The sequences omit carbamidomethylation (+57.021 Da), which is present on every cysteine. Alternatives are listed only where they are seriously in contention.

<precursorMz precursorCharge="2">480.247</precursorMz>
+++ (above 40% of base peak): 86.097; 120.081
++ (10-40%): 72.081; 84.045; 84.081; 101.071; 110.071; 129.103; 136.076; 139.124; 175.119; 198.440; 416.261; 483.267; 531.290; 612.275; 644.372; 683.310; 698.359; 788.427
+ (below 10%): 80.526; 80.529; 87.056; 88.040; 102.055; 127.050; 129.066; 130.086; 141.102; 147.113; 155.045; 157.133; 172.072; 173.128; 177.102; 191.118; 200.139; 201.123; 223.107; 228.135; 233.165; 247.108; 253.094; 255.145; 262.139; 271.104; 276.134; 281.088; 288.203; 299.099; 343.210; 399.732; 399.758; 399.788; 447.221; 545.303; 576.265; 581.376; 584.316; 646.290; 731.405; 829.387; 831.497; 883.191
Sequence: GNGSLDQLR, 99%
Modifications: none
Chemical formula: C38H66N14O15
Backbone bonds with an ion: 7 of 8
Source protein: Vesicle-associated membrane protein 7 (IMP25, Q26586)
Protein positions: 123-131
Measured neutral mass: 958.479 Da
Residues the ladder does not order: G1-N2
Peaks accounted for: 86.097 -> immonium L/I; 531.290 -> y4; 644.372 -> y5; 788.427 -> y7; 175.119 -> y1; 416.261 -> y3; 101.071 -> immonium Q; 84.045 -> immonium Q-NH3; 172.072 -> b2; 288.203 -> y2; 155.045 -> b2-NH3; 88.040 -> immonium D; 731.405 -> y6; 299.099 -> b4-NH3; 87.056 -> immonium N

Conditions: The sample was obtained from Schistosoma mansoni. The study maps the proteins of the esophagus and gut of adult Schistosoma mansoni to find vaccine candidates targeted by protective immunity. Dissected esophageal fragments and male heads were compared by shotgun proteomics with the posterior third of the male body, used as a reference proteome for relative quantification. Recorded for this sample: material: esophageal fragment; time: adult, 45 days after mouse infection. Digest: trypsin.